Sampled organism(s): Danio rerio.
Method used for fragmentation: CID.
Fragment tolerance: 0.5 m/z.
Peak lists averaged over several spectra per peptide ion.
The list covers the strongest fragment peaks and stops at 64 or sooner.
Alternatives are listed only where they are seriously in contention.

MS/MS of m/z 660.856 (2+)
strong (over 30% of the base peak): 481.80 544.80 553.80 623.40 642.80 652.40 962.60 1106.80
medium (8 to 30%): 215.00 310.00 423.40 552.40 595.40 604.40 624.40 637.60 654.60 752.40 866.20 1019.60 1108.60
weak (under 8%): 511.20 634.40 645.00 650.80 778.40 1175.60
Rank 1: ITSGPLEAELYK, probability 0.99
Modified residues: none
Elemental formula: C60H97N13O20
Order taken from the database: P5-L6, L10-K12
Interpreted peaks:
423.40  y(3)
552.40  y(4)
623.40  y(5)
752.40  y(6)
962.60  y(8)
481.80  y(8)²⁺
1019.60  y(9)
1106.80  y(10)
553.80  y(10)²⁺
604.40  y(11)²⁺
215.00  b(2)
544.80  y(10)-H2O²⁺
595.40  y(11)-H2O²⁺
624.40  y(5) 13C